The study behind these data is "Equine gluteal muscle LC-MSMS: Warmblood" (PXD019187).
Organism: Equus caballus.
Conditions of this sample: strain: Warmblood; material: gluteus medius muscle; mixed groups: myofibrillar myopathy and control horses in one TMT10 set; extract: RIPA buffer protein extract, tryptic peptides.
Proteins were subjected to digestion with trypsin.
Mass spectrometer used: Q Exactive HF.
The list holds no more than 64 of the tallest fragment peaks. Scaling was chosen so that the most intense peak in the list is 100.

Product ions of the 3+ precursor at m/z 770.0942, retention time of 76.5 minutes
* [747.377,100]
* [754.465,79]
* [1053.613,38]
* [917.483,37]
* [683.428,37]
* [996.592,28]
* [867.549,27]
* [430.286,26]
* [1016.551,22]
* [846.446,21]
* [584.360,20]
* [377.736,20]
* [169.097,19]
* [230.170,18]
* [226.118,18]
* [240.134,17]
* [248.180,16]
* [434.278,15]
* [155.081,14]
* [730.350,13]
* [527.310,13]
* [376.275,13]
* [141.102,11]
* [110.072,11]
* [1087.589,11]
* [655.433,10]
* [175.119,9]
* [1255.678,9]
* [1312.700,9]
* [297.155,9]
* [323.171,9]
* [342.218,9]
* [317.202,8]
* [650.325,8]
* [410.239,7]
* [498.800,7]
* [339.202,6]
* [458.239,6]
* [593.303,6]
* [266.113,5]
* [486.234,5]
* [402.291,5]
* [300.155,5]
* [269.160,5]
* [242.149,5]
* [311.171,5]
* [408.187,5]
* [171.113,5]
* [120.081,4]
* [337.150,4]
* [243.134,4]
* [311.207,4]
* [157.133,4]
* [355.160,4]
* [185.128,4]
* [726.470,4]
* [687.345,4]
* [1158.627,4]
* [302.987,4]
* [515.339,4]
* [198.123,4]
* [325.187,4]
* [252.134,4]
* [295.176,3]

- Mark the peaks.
  y7 (747.38), b6 (754.47), b9 (1053.61), y9 (917.48), b5 (683.43), b8 (996.59), b7 (867.55), b2 (430.29), y10 (1016.55), y8 (846.45), b4 (584.36), PA internal (169.10), whole tag (230.17), GPA internal (226.12), PAA internal (240.13), PG internal (155.08), y7-NH3 (730.35), PA-CO internal (141.10), y11 (1087.59), a5 (655.43), y1 (175.12), y13 (1255.68), y14 (1312.70), y5^2 (297.16), PGPA internal (323.17), b1 (317.20), y6 (650.33), PAAVA internal (410.24), PAAV internal (339.20), y5 (593.30), PGPAY internal (486.23), a2 (402.29), IEG internal (300.16), AAV internal (242.15), y3-NH3 (408.19), VA internal (171.11), IE internal (243.13), AI-CO internal (157.13), EGPA internal (355.16), AI internal (185.13), a6 (726.47), y12 (1158.63), PGVA internal (325.19), PGP internal (252.13)

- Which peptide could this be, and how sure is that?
  (+229.16)-SLPGVAIEGPAAVAVPGPAYSR (99%)

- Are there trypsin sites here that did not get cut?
  Zero.

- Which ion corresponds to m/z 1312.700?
  The ion y14 accounts for m/z 1312.700: the last 14 residues (GPAAVAVPGPAYSR), charge 1+.